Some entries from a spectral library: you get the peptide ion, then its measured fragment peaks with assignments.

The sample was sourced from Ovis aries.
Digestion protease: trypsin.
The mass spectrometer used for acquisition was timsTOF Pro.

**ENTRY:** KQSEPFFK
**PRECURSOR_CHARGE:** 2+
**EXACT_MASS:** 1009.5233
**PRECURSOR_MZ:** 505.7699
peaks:
[883.444:227]
[882.433:172] "y7"
[880.421:92]
[865.421:320] "y7-NH3"
[864.417:119] "b7"
[811.418:100]
[754.376:589] "y6"
[737.375:104]
[718.354:156]
[717.346:91] "b6"
[700.335:157] "b6-NH3"
[699.335:101] "b6-H2O"
[683.295:115]
[559.295:92]
[558.277:86]
[553.266:100] "b5-NH3"
[541.324:94]
[538.304:999] "y4"
[509.238:104]
[497.938:89]
[497.757:196]
[497.258:153] "precursor-NH3²⁺"
[488.748:131]
[461.200:274] "int(SEPF)"
[455.232:104] "b4-H2O"
[451.229:106]
[441.246:127] "y3"
[435.189:95]
[421.225:128]
[410.220:141]
[392.196:177] "int(PFF)"
[386.713:216]
[379.153:116]
[327.166:159] "b3-NH3"
[326.182:116] "b3-H2O"
[294.180:98] "y2"
[258.147:100]
[246.132:94]
[233.934:98]
[223.103:107]
Reliability: firm, 99%

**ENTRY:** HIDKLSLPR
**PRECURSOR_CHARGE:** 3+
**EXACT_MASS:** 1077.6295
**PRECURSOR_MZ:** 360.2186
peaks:
[620.324:59]
[589.339:56] "b5-H2O"
[586.384:86]
[585.372:99] "y5"
[579.362:45]
[529.344:47]
[485.310:42]
[477.252:48] "b4-NH3"
[472.288:999] "y4"
[470.293:107]
[452.289:60]
[452.259:53]
[442.279:43]
[425.275:64]
[424.296:80]
[416.271:42]
[405.746:65] "y7-H2O²⁺"
[390.244:79]
[385.258:97] "y3"
[385.204:44]
[383.207:50]
[366.174:52] "b3"
[362.756:47]
[348.167:235] "b3-H2O"
[305.252:49]
[305.173:51]
[294.283:48]
[284.147:62]
[273.175:100]
[255.209:44]
[255.145:68] "y2-NH3"
[251.197:53]
[251.151:190] "b2"
[233.135:51] "b2-H2O"
[226.159:44]
[226.119:44]
[225.165:68]
[223.157:127] "a2"
[210.019:53]
[198.798:68]
Reliability: firm, 99%

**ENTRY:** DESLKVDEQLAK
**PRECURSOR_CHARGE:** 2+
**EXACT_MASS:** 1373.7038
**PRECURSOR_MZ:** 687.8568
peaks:
[1157.570:145] "b10"
[1046.533:139]
[1044.611:154]
[1044.481:294] "b9"
[930.526:992] "y8"
[913.501:355] "y8-NH3"
[802.425:945] "y7"
[787.381:265] "b7"
[784.427:205] "y7-H2O"
[713.385:274]
[703.365:538] "y6"
[679.339:558] "precursor-NH3²⁺"
[678.862:154] "precursor-H2O²⁺"
[672.356:364] "b6"
[655.342:203] "b6-NH3"
[631.351:152]
[630.842:205]
[621.346:200] "y11-H2O²⁺"
[600.295:255]
[588.337:360] "y5"
[565.824:999] "y10²⁺"
[562.783:174]
[557.323:350]
[523.249:139]
[513.740:123] "b9-H2O²⁺"
[467.228:325]
[465.770:818] "y8²⁺"
[459.293:142] "y4"
[445.193:142] "b4"
[427.205:169]
[427.183:374] "b4-H2O"
[333.107:220]
[332.110:609] "b3"
[314.101:284] "b3-H2O"
[311.205:144]
[286.852:156]
[245.089:215]
[245.079:172] "b2"
[182.063:125]
[147.111:157] "y1"
Reliability: firm, 99%

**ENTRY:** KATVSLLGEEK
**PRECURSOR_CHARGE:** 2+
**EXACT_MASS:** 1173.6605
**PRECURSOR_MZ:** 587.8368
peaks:
[1046.573:512] "y10"
[1029.533:322] "y10-NH3"
[1011.547:205] "b10-NH3"
[975.538:999] "y9"
[957.539:336] "y9-H2O"
[874.485:794] "y8"
[788.441:244]
[775.439:239]
[764.426:224]
[689.398:195]
[629.318:312]
[600.370:390] "b6"
[582.358:444] "b6-H2O"
[579.835:526]
[578.830:521] "precursor-H2O²⁺"
[578.814:707]
[578.807:366]
[575.306:951] "y5"
[572.378:390] "a6"
[570.302:356]
[569.320:229]
[553.335:224]
[516.225:283]
[503.271:507]
[501.269:195]
[492.249:195]
[487.304:224]
[478.303:190]
[469.742:224]
[463.223:385]
[462.216:292] "y4"
[454.262:263]
[412.258:327]
[405.197:395] "y3"
[400.267:322]
[372.262:541]
[356.037:214]
[301.189:195] "b3"
[251.170:200]
[240.135:268]
Reliability: firm, 99%